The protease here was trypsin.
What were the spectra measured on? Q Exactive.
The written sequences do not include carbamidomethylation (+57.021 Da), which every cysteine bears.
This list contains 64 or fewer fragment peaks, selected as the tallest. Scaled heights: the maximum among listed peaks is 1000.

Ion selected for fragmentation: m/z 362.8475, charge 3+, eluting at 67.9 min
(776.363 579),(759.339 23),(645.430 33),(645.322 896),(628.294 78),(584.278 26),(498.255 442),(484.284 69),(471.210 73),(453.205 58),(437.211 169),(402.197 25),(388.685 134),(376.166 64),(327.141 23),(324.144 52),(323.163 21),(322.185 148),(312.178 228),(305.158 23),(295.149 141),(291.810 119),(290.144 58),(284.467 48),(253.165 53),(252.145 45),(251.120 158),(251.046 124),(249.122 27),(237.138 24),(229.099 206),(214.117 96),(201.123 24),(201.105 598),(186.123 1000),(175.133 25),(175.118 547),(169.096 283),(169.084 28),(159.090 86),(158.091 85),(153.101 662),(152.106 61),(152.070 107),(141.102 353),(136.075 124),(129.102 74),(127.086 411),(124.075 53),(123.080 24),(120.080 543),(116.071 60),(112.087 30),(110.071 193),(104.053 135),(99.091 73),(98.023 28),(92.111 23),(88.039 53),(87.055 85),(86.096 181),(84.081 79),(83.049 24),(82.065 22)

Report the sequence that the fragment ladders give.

The precursor ion at m/z 362.8475 carries charge 3+, so its neutral mass is 1085.521 Da.

y fragments, read from the C-terminus, starting with one water and one proton (19.018):
y1 175.118: +156.100 = R
y2 312.178: +137.060 = H
y3 498.255: +186.077 = W
y4 645.322: +147.067 = F
y5 776.363: +131.041 = M
Subtracting the last y ion from MH+: 310.16 = residues left unassigned

What the steps support is [gap 310.16]MFWHR; they leave the rest open.

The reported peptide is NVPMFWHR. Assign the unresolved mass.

NVP weighs 310.164, for the gap of 310.16.
The whole peptide comes to 1085.523 Da, against 1085.521 measured.

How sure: 0.99
Peak identities:
a1+: 87.055
immonium M: 104.053
immonium H: 110.071
immonium R-NH3: 112.087
immonium F: 120.080
y1-NH3+: 158.091
immonium W: 159.090
y1+: 175.118
a2+: 186.123
internal PM-CO: 201.105
b2+: 214.117
internal PM: 229.099
y6+++: 291.810
y2-NH3+: 295.149
y2+: 312.178
y4++: 323.163
internal WH: 324.144
internal PMF: 376.166
y5++: 388.685
y6++: 437.211
internal FWH: 471.210
y3+: 498.255
y4-NH3+: 628.294
y4+: 645.322
y5-NH3+: 759.339
y5+: 776.363